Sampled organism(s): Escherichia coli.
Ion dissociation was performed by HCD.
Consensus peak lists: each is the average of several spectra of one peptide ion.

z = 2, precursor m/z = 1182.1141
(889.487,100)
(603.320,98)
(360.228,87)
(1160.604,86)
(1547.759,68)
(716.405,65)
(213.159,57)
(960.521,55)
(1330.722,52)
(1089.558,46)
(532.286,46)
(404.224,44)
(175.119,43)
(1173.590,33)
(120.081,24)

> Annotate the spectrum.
{"y1": 175.12, "y3": 404.22, "y4": 532.29, "y5": 603.32, "y6": 716.41, "y8": 960.52, "y9": 1089.56, "y10": 1160.60, "y12": 1330.72, "y14": 1547.76, "b2": 213.16, "b3": 360.23, "p-NH3^2": 1173.59, "Imm-F": 120.08}

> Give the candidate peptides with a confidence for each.
IVFLGAGSAGC[Carbamidomethyl]GIAEMIIAQTQR
How sure: very high, 99%

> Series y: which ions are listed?
y1, y3, y4, y5, y6, y8, y9, y10, y12 and y14.

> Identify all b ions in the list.
b2 and b3.